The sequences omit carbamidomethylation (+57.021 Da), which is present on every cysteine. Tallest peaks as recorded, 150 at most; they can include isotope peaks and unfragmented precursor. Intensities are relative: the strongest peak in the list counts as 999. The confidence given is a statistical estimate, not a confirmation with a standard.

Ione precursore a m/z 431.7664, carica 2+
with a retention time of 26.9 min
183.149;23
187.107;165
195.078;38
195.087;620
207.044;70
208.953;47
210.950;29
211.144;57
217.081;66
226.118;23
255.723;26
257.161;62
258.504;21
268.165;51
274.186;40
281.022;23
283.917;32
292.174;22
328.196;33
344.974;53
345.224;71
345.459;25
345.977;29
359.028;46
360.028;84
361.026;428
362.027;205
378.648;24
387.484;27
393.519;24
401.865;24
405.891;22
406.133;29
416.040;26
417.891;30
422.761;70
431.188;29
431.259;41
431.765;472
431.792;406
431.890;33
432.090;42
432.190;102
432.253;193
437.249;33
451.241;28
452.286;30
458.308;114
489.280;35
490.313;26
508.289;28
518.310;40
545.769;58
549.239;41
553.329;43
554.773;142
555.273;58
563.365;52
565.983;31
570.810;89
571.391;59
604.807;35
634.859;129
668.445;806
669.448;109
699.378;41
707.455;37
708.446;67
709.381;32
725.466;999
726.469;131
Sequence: HGPLIAVR 99%
Calculated monoisotopic mass: 861.5185 Da; Bonds covered: 6 of 7; Order not fixed by the main ion series: V7-R8
Matched peaks:
- y7, 725.466
- y6, 668.445
- b2, 195.087
- precursor^2+, 431.765
- y7 iso1, 726.469
- y4, 458.308
- y6 iso1, 669.448
- y3, 345.224
- precursor-H2O^2+, 422.761
- y7-NH3, 708.446
- y2-NH3, 257.161
- y5, 571.391
- internal PL, 211.144
- internal GPL, 268.165
- b5, 518.310
- y2, 274.186
- y3-NH3, 328.196
- a5, 490.313
- internal PL-CO, 183.149

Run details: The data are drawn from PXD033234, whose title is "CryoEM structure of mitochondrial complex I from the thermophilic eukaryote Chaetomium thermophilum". The sample was obtained from Thermochaetoides thermophila. Peptides were generated by digestion with trypsin. Measured on Orbitrap Fusion Lumos (HCD).